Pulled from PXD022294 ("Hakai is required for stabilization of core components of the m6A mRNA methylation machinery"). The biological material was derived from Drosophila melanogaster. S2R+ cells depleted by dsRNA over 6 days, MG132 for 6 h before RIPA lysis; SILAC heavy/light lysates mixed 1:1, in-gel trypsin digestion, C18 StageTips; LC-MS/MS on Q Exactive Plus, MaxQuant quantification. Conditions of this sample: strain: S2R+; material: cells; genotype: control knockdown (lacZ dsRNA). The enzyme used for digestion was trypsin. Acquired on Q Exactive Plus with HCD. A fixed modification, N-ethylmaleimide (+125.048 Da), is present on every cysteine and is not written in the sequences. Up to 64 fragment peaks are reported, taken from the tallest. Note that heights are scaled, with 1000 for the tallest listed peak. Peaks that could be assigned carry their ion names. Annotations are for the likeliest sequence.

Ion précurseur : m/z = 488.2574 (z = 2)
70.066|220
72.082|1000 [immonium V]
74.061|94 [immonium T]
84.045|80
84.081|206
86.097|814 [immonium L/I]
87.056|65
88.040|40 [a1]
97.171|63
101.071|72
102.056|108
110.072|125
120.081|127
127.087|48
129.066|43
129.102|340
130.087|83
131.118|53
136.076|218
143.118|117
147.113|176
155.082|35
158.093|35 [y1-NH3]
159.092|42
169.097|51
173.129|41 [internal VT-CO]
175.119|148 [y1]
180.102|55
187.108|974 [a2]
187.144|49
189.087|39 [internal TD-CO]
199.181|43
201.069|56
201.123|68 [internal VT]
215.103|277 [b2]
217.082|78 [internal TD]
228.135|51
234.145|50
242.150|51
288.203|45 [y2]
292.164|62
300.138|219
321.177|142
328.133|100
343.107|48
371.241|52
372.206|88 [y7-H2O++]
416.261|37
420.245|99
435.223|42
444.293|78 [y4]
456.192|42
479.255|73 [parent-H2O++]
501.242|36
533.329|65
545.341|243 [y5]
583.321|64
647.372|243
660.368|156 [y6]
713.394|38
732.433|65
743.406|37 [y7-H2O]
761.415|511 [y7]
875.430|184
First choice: DVTDTGVLR
Confidence: 99%
Could also be: nothing close
Formula: C40H70N12O16 | Calculated mass: 974.5033 Da | Precursor error: -3.1 ppm | Intensity explained: 54% | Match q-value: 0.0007 | Stretches of unproven order: D1-V2, G6-V7